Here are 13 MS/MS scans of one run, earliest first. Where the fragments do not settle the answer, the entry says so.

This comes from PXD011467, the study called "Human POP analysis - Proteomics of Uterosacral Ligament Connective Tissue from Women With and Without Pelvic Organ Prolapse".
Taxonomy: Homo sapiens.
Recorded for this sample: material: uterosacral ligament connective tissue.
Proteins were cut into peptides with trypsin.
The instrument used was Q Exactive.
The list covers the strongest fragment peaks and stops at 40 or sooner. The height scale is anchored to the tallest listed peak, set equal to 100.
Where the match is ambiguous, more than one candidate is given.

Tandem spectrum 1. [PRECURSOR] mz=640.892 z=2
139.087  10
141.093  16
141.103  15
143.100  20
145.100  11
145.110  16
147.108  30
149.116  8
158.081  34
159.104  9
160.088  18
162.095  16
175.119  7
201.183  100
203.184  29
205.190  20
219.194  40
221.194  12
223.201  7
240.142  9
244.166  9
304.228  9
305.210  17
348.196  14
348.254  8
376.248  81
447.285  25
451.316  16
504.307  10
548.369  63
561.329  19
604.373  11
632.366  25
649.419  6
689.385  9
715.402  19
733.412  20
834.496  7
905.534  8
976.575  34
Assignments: [(451.316, "y1"), (548.369, "y2"), (649.419, "y3"), (834.496, "y6"), (905.534, "y7"), (376.248, "b1"), (447.285, "b2"), (504.307, "b3"), (561.329, "b4"), (632.366, "b5"), (733.412, "b6"), (715.402, "b6-18"), (348.254, "a1"), (604.373, "a5"), (305.210, "whole tag")]
Peptide candidates:
#1 [iTRAQ8plex]-AAGGATPK[iTRAQ8plex] [almost certain]

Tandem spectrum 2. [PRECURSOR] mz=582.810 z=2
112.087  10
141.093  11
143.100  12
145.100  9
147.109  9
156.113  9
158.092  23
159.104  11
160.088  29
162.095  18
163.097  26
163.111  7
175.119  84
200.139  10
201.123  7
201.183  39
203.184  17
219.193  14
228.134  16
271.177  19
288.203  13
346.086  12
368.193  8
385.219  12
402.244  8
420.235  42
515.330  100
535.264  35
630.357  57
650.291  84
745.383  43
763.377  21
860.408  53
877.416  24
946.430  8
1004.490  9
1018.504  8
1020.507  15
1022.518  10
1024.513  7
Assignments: [(175.119, "y1"), (288.203, "y2"), (402.244, "y3"), (515.330, "y4"), (630.357, "y5"), (745.383, "y6"), (420.235, "b1"), (535.264, "b2"), (650.291, "b3"), (763.377, "b4"), (877.416, "b5"), (158.092, "y1-17"), (271.177, "y2-17"), (385.219, "y3-17"), (200.139, "int(LN-28)"), (228.134, "int(LN)"), (112.087, "immonium R-17")]
Peptide candidates:
#1 [iTRAQ8plex]-DDDLNLR [almost certain]

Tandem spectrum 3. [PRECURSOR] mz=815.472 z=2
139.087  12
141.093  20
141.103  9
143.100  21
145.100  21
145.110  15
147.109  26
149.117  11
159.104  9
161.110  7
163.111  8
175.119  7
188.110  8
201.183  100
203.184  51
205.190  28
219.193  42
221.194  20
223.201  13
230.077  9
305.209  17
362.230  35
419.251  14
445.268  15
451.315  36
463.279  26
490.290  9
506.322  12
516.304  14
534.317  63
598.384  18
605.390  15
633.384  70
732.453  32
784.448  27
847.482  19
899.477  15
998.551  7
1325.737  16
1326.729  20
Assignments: [(451.315, "y1"), (598.384, "y2"), (784.448, "y4"), (362.230, "b1"), (463.279, "b2"), (534.317, "b3"), (633.384, "b4"), (732.453, "b5"), (445.268, "b2-18"), (516.304, "b3-18"), (506.322, "a3"), (605.390, "a4"), (305.209, "whole tag")]
Peptide candidates:
#1 [iTRAQ8plex]-GTAVVNGEFK[iTRAQ8plex] [almost certain]

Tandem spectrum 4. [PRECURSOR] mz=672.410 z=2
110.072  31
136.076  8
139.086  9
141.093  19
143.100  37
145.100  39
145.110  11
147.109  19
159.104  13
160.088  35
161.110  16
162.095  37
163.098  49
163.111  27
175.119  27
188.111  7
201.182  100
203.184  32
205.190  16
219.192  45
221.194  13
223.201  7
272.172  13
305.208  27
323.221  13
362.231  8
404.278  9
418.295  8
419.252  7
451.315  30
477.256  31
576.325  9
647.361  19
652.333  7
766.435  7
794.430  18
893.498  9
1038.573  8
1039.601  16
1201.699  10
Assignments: [(451.315, "y1"), (362.231, "b1"), (477.256, "b2"), (576.325, "b3"), (647.361, "b4"), (794.430, "b5"), (893.498, "b6"), (766.435, "a5"), (305.208, "whole tag")]
Peptide candidates:
#1 [iTRAQ8plex]-GDVAFVK[iTRAQ8plex] [highly likely]

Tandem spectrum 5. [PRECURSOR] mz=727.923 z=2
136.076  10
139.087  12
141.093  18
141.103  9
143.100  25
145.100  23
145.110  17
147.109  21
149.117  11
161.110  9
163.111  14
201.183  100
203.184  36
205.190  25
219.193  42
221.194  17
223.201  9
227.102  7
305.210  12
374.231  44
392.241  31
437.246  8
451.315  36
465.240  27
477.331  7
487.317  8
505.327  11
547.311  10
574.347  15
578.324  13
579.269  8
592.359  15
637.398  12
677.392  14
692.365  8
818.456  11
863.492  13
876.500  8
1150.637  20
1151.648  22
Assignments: [(451.315, "y1"), (637.398, "y2"), (863.492, "y4"), (392.241, "b1"), (505.327, "b2"), (592.359, "b3"), (818.456, "b5"), (487.317, "b2-18"), (574.347, "b3-18"), (477.331, "a2"), (305.210, "whole tag")]
Peptide candidates:
#1 [iTRAQ8plex]-SISPEWK[iTRAQ8plex] [almost certain]

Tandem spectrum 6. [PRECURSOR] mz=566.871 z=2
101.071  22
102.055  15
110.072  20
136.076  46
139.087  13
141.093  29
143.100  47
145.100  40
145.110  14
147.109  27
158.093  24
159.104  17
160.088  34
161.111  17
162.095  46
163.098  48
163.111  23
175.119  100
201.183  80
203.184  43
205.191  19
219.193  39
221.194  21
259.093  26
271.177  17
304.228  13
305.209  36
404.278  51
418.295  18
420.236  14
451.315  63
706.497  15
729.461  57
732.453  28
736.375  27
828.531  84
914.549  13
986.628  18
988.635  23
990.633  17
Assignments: [(175.119, "y1"), (729.461, "y6"), (404.278, "b1"), (732.453, "b4"), (158.093, "y1-17"), (271.177, "y2-17"), (101.071, "immonium Q")]
Peptide candidates:
#1 [iTRAQ8plex]-VSLQLLR [more likely than not]
#2 [iTRAQ8plex]-VNITIIR [less likely]
More than one peptide fits the precursor and some of the fragments.

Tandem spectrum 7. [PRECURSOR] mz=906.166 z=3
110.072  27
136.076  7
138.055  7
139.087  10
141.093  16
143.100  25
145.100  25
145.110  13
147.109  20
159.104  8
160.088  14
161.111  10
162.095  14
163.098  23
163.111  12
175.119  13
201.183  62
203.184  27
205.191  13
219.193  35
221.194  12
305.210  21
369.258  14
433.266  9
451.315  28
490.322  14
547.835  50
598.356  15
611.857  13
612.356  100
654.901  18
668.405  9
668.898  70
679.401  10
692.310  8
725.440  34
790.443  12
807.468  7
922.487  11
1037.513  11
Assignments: [(451.315, "y1"), (679.401, "y3"), (922.487, "y5"), (1037.513, "y6"), (369.258, "b1(2+)"), (490.322, "b3(2+)"), (547.835, "b4(2+)"), (612.356, "b5(2+)"), (668.898, "b6(2+)"), (725.440, "b7(2+)"), (305.210, "whole tag")]
Peptide candidates:
#1 [iTRAQ8plex]-K[iTRAQ8plex]LEDEILVMDDQNNK[iTRAQ8plex] [almost certain]

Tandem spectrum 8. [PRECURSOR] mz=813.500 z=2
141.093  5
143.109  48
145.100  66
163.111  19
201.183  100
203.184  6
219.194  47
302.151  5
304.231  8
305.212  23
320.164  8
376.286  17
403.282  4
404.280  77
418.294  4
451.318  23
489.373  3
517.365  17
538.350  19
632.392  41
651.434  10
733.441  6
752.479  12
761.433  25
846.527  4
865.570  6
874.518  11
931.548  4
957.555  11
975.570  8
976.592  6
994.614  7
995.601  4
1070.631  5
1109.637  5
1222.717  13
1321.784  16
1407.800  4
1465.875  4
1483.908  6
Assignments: [(451.318, "y1"), (538.350, "y2"), (651.434, "y3"), (752.479, "y4"), (865.570, "y5"), (994.614, "y6"), (1109.637, "y7"), (1222.717, "y8"), (404.280, "b1"), (517.365, "b2"), (632.392, "b3"), (761.433, "b4"), (874.518, "b5"), (975.570, "b6"), (976.592, "y6-18"), (957.555, "b6-18"), (1070.631, "b7-18"), (376.286, "a1"), (489.373, "a2"), (733.441, "a4"), (846.527, "a5"), (305.212, "whole tag")]
Peptide candidates:
#1 [iTRAQ8plex]-VLDELTLSK[iTRAQ8plex] [almost certain]

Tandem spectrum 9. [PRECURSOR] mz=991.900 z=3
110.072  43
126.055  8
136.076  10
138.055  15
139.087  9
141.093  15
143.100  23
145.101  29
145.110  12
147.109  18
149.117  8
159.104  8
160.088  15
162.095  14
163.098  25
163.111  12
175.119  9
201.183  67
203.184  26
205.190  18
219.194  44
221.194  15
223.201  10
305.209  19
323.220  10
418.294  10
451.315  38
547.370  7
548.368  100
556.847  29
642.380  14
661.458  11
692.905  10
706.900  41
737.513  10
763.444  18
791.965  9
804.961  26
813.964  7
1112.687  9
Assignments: [(451.315, "y1"), (548.368, "y2"), (661.458, "y3"), (737.513, "b1"), (1112.687, "b4"), (556.847, "b4(2+)"), (642.380, "b6(2+)"), (706.900, "b7(2+)"), (763.444, "b8(2+)"), (813.964, "b9(2+)"), (804.961, "b9-18(2+)"), (305.209, "whole tag")]
Peptide candidates:
#1 [iTRAQ8plex]-K[iTRAQ8plex]FLDGNELTLADC[Carbamidomethyl]NLLPK[iTRAQ8plex] [almost certain]

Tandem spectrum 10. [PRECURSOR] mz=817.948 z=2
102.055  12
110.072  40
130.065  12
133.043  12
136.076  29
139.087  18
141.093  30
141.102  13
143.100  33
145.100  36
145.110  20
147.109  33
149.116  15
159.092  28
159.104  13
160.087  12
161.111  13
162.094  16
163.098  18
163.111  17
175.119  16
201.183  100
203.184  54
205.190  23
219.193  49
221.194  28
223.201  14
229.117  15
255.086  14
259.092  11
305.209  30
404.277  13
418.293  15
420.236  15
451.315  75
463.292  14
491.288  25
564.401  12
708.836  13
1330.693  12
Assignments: [(451.315, "y1"), (491.288, "b1"), (463.292, "a1"), (133.043, "immonium C(cam)"), (159.092, "immonium W")]
Peptide candidates:
#1 [iTRAQ8plex]-WWTC[Carbamidomethyl]FVK[iTRAQ8plex] [highly likely]

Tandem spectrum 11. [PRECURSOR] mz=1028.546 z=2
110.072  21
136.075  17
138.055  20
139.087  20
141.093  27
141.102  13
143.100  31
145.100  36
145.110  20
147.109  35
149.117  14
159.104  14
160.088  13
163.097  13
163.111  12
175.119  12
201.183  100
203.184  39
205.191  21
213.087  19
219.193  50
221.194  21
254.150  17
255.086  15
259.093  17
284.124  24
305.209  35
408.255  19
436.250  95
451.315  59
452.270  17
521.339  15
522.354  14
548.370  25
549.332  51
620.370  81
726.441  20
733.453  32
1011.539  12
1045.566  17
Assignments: [(451.315, "y1"), (522.354, "y2"), (726.441, "y4"), (436.250, "b1"), (549.332, "b2"), (620.370, "b3"), (733.453, "b4"), (1011.539, "b6"), (408.255, "a1"), (521.339, "a2"), (136.075, "immonium Y"), (305.209, "whole tag")]
Peptide candidates:
#1 [iTRAQ8plex]-MLAIYDGFDGFAK[iTRAQ8plex] [almost certain]

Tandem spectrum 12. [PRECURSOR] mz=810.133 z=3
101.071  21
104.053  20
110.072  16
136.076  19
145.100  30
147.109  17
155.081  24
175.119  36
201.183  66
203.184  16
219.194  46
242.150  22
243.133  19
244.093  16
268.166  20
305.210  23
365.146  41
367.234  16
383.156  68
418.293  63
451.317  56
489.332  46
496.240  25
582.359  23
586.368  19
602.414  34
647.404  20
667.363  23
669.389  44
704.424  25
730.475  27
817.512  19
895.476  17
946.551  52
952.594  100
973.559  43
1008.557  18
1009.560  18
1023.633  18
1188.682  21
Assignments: [(175.119, "y1"), (586.368, "y5"), (952.594, "y9"), (1023.633, "y10"), (418.293, "b1"), (489.332, "b2"), (602.414, "b3"), (730.475, "b4"), (973.559, "b6"), (268.166, "int(PGL)"), (367.234, "int(PGLV)"), (101.071, "immonium Q"), (104.053, "immonium M"), (305.210, "whole tag")]
Peptide candidates:
#1 [iTRAQ8plex]-LALQQDLTSMAPGLVIQAVR [highly likely]
Likely co-fragmented peptide: [iTRAQ8plex]-TLQGLEIELQSQLSMK[iTRAQ8plex] [z=3] - y1 451.317, y2 582.359, b3 647.404, y3 669.389, b4 704.424, b5 817.512, b6 946.551, b8 1188.682

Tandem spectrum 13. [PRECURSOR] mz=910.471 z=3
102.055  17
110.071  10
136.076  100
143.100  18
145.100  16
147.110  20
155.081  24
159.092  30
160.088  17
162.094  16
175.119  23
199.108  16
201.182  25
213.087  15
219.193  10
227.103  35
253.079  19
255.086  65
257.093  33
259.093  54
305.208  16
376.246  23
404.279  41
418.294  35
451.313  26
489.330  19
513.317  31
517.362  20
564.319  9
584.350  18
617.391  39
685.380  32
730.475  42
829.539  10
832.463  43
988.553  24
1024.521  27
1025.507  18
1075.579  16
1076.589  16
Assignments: [(175.119, "y1"), (513.317, "y5"), (584.350, "y6"), (832.463, "y8"), (988.553, "y10"), (404.279, "b1"), (517.362, "b2"), (102.055, "immonium E"), (136.076, "immonium Y")]
Peptide candidates:
#1 [iTRAQ8plex]-VLLNDGGYYDPETGVFTAPLAGR [highly likely]